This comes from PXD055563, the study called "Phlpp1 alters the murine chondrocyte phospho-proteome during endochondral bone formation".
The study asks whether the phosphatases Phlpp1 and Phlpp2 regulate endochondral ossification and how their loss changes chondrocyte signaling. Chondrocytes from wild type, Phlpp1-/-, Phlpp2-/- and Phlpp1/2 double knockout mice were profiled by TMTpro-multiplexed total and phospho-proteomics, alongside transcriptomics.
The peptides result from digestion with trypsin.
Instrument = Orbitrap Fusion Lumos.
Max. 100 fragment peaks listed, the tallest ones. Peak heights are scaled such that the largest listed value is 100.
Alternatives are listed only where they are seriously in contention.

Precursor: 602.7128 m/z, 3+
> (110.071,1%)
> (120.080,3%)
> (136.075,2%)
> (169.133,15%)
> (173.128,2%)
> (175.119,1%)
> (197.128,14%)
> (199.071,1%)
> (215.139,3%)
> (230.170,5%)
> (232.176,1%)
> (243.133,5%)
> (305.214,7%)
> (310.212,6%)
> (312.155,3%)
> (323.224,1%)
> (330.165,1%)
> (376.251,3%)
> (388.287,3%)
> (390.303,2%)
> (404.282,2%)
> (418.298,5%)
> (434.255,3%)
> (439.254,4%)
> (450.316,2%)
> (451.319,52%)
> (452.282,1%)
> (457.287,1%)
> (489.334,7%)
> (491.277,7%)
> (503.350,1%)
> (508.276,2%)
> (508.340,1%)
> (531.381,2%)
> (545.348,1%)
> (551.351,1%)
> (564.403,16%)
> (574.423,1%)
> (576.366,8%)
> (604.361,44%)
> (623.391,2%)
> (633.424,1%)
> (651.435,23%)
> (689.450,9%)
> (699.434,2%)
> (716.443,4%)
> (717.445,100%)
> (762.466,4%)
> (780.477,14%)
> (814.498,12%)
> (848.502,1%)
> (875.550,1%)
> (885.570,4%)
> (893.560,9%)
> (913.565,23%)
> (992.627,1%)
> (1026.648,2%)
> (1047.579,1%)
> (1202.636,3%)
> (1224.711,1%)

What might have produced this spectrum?
(+304.21)-Q(+0.98)GLLPVLESLK(+304.21)
Conf.: near certain
Runners-up: none

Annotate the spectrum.
451.319 (y_1); 564.403 (y_2); 651.435 (y_3); 780.477 (y_4); 893.560 (y_5); 992.627 (y_6); 545.348 (y_7^2); 434.255 (b_1); 491.277 (b_2); 604.361 (b_3); 717.445 (b_4); 814.498 (b_5); 913.565 (b_6); 1026.648 (b_7); 633.424 (y_3-H2O); 762.466 (y_4-H2O); 875.550 (y_5-H2O); 699.434 (b_4-H2O); 1224.711 (b_9-H2O); 576.366 (a_3); 689.450 (a_4); 885.570 (a_6); 169.133 (int(PV-CO)); 197.128 (int(PV)); 215.139 (int(LE-CO)); 243.133 (int(LE)); 310.212 (int(LPV)); 312.155 (int(LES-H2O)); 330.165 (int(LES)); 439.254 (int(PVLE)); 305.214 (cleaved tag)

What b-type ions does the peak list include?
b1, b2, b3, b4, b5, b6 and b7.